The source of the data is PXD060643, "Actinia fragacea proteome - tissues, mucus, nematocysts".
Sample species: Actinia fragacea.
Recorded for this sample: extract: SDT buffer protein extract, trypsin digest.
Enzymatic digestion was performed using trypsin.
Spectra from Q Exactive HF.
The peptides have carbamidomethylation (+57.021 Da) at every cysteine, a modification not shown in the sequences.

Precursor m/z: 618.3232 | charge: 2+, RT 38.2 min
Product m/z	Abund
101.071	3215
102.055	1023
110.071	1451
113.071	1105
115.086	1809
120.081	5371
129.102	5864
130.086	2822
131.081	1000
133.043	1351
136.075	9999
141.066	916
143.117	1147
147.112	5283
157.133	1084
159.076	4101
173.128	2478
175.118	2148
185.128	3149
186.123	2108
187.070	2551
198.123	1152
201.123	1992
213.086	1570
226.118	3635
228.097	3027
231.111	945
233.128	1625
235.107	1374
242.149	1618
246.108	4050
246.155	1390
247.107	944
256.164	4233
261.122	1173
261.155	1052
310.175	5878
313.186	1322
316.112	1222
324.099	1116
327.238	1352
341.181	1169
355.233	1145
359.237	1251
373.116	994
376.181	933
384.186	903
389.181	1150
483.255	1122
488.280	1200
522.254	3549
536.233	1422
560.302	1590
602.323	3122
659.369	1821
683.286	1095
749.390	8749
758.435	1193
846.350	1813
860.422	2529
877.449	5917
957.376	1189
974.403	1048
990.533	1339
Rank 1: TGSLQFNEIAR, 99%
Elemental formula: C53H86N16O18; Calculated monoisotopic mass: 1234.6306 Da; Error: +1.0 ppm; Intensity explained: 35%; Bond coverage: 9 of 10; Observed mass: 1234.632 Da; Stretches of unproven order: T1-G2
Explained peaks: y1 +R 175.12, y2 +A 246.16, y3 +I 359.24, y4 +E 488.28, y5 +N 602.32, y6 +F 749.39, y7 +Q 877.45, y8 +L 990.53, b2 +TG 159.08, b3 +S 246.11, y7-NH3 860.42, b2-H2O 141.07, b3-H2O 228.10, b4-H2O 341.18, a2 131.08, immonium Q 101.07, immonium E 102.06, immonium F 120.08